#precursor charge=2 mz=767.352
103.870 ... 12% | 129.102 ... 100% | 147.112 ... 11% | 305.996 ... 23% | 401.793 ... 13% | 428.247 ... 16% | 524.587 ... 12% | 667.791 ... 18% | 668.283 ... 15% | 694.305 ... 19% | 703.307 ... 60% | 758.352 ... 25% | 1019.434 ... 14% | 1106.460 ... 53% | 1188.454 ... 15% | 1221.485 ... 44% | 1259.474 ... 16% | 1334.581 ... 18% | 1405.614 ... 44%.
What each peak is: 129.102 -> y1-H2O; 147.112 -> y1; 428.247 -> b4; 667.791 -> y10++; 694.305 -> b11++; 703.307 -> y11++; 758.352 -> parent-H2O++; 1019.434 -> y7; 1106.460 -> y8; 1221.485 -> y9; 1334.581 -> y10; 1405.614 -> y11
Ranked matches: {"KALDSYN(+0.98)RYC(+57.02)DK": "90%"}
Elemental formula: C65H100N18O23S
Theoretical neutral mass: 1532.6929 Da
Neutral mass: 1532.689 Da

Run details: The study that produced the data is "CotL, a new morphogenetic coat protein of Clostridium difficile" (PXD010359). Biological source: Clostridioides difficile 630. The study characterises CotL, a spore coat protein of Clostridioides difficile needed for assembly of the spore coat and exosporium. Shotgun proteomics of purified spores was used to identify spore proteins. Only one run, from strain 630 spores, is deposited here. The sample: strain: 630; material: spores; extract: total spore proteins, urea 8 M. Enzyme used for proteolysis: trypsin. Tandem mass spectra were obtained on Q Exactive HF by means of HCD fragmentation.